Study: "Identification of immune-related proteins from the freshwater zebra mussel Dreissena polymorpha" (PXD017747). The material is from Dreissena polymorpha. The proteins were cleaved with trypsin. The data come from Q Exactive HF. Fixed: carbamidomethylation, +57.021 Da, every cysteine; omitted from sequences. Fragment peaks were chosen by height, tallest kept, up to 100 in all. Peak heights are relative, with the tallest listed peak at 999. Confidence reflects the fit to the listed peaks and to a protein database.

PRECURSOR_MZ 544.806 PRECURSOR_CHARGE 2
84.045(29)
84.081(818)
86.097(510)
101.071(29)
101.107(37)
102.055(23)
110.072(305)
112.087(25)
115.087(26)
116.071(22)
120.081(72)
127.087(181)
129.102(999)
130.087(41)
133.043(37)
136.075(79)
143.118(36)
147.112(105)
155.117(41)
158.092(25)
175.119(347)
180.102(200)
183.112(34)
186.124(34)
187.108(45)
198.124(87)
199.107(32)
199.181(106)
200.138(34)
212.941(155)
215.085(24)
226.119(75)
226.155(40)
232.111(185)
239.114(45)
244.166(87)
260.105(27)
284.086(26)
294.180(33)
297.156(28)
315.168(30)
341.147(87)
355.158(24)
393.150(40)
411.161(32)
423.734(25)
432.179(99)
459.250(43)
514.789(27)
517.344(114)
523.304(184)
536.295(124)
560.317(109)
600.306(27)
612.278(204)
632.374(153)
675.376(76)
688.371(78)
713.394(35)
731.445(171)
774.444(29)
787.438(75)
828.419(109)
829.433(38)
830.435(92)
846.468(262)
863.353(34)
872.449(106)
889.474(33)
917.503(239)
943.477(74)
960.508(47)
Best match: KADVDLTK[Carbamyl]R (prob. 0.35) or K[Carbamyl]ADVDLTKR (prob. 0.15) or anything else (prob. 0.50)
The fragments leave the site open.
Peaks accounted for (first sequence):
Imm-K-NH3	84.08
Imm-L/I	86.10
y(1)	175.12
precursor-NH3²⁺	536.30
y(7)-NH3	872.45
y(5)	675.38
y(8)-NH3	943.48
y(8)	960.51
a(1)	101.11
b(2)	200.14
b(2)-NH3	183.11
y(7)	889.47
b(4)-NH3²⁺	199.11
b(3)	315.17
y(6)	774.44
b(3)-H2O	297.16
y(1)-NH3	158.09
Imm-R-NH3	112.09